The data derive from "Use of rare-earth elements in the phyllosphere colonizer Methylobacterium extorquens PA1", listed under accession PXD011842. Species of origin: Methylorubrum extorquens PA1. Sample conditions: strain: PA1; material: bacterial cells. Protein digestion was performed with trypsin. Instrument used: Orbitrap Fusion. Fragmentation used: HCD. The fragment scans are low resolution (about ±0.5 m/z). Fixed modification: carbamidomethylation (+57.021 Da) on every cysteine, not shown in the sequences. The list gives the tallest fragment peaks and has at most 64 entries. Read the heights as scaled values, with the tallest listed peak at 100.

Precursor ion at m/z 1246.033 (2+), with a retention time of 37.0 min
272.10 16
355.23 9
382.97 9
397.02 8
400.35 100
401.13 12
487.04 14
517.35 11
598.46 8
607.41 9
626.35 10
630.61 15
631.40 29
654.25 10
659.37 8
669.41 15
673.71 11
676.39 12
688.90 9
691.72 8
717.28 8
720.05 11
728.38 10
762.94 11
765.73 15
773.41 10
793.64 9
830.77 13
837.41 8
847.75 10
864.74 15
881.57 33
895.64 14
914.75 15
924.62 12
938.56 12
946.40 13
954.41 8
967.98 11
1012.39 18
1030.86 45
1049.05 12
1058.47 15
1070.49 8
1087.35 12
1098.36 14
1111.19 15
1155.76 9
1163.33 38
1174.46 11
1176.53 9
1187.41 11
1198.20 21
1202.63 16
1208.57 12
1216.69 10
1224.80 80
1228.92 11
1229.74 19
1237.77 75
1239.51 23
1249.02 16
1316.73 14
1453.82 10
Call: (carb)-DICPSAMGYHNQGHDSYDPKR (0.35)
Fragment annotation: b2 at 272.10, y3 at 400.35, a6 at 659.37, b6-H2O at 669.41, y14++ at 837.41, y16++ at 938.56, y18++ at 1030.86, y10 at 1202.63, y11 at 1316.73, y12 at 1453.82